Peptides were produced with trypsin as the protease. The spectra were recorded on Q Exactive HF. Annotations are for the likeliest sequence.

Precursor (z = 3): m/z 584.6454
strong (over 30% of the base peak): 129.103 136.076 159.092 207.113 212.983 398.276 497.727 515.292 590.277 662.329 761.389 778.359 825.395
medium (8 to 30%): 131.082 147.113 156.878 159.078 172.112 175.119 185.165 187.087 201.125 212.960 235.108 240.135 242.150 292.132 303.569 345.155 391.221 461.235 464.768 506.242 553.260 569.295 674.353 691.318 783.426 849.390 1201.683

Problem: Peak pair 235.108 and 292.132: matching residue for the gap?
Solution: Taking the difference yields 57.024, in agreement with glycine (G), residue mass 57.021.

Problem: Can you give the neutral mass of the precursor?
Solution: The calculation (m/z − 1.00728) × 3 returns 1750.914 Da.

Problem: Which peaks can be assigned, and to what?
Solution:
mz,ion
129.10,y1-H2O
136.08,Y immonium
147.11,y1
207.11,a2
235.11,b2
292.13,b3
398.28,internal GLKV
461.24,y4
515.29,b5-H2O
590.28,y5
674.35,y13++
691.32,y6
778.36,y7
849.39,y8

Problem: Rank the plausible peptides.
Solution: AYGLKVLGTASTEEGQK
Posterior probability: 99%
Competing matches: none

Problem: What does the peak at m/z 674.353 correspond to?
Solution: The identity of the m/z 674.353 peak is y13++: the last 13 residues (KVLGTASTEEGQK), charge 2+.

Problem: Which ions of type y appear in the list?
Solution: y1, y4, y5, y6, y7, y8 and y13.

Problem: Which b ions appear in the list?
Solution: b2 and b3.

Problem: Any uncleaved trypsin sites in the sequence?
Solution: 1 skipped, after K5.